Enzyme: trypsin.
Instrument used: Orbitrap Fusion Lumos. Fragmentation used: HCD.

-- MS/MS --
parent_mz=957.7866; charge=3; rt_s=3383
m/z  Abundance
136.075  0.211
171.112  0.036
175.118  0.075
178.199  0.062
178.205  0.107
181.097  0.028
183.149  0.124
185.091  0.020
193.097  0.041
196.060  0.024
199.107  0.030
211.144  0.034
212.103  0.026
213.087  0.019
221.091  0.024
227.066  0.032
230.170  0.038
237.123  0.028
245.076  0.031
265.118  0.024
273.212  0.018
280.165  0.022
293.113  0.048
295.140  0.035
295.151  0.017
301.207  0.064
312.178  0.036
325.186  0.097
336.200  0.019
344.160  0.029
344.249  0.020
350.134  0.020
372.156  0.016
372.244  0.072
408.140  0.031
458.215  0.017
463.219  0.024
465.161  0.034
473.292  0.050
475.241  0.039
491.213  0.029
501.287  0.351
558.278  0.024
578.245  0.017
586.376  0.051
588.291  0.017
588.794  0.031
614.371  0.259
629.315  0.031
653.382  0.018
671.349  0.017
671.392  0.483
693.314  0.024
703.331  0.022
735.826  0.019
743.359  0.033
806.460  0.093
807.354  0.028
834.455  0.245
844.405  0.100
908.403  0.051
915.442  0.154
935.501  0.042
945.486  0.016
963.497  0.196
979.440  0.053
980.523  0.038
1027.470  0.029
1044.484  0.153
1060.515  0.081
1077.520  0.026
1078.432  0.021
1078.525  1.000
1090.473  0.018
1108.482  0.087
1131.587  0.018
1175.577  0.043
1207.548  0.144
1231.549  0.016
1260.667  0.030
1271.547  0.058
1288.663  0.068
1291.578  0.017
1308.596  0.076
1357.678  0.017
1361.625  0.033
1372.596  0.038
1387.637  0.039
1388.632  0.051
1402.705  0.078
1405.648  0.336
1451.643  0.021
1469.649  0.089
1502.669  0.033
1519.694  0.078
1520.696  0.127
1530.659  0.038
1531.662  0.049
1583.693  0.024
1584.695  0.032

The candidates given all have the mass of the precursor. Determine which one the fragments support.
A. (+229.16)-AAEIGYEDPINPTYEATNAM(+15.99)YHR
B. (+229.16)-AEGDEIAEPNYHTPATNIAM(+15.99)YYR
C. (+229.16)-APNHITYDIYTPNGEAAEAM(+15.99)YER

Answer: A
Matched b and y ions stand at 23 for A, 3 for B and 3 for C.

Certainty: 0.99
Peak annotations: 1078.525 -> b8 | 671.392 -> b5 | 501.287 -> b3 | 1405.648 -> y12-CH4SO | 614.371 -> b4 | 834.455 -> b6 | 136.075 -> imm Y | 963.497 -> b7 | 915.442 -> y8-CH4SO | 1044.484 -> y9-CH4SO | 1207.548 -> y10-CH4SO | 1520.696 -> y13-CH4SO iso1 | 183.149 -> internal PI-CO | 844.405 -> y7-CH4SO | 325.186 -> internal PIN | 806.460 -> a6 | 1469.649 -> y12 | 1108.482 -> y9 | 1060.515 -> b8-H2O | 1519.694 -> y13-CH4SO | 1402.705 -> b11 | 1308.596 -> y11-CH4SO | 175.118 -> y1 | 372.244 -> b2 | 1288.663 -> b10 | 301.207 -> b1 | 1271.547 -> y10 | 979.440 -> y8 | 908.403 -> y7 | 586.376 -> a4 | 473.292 -> a3 | 293.113 -> internal YE | 1175.577 -> b9 | 935.501 -> a7 | 193.097 -> internal GY-CO | 475.241 -> y3 | 230.170 -> whole tag | 1372.596 -> y11 | 171.112 -> internal IG | 312.178 -> y2 | 465.161 -> internal GYED | 211.144 -> internal PI | 743.359 -> y6-CH4SO | 1584.695 -> y13 iso1 | 227.066 -> internal ED-H2O | 629.315 -> y5-CH4SO | 408.140 -> internal YED | 245.076 -> internal ED | 199.107 -> internal PT | 1260.667 -> a10 | 491.213 -> internal PTYE | 181.097 -> internal PT-H2O | 807.354 -> y6 | 237.123 -> internal TY-CO | 212.103 -> internal NP | 1583.693 -> y13 | 558.278 -> y4-CH4SO | 463.219 -> internal EIGY | 693.314 -> y5 | 221.091 -> internal GY | 265.118 -> internal TY | 1451.643 -> y12-H2O | 185.091 -> internal DP-CO | 350.134 -> internal GYE | 344.249 -> a2 | 213.087 -> internal DP | 653.382 -> b5-H2O | 1090.473 -> y9-H2O | 273.212 -> a1 | 295.151 -> y2-NH3 | 458.215 -> y3-NH3 | 945.486 -> b7-H2O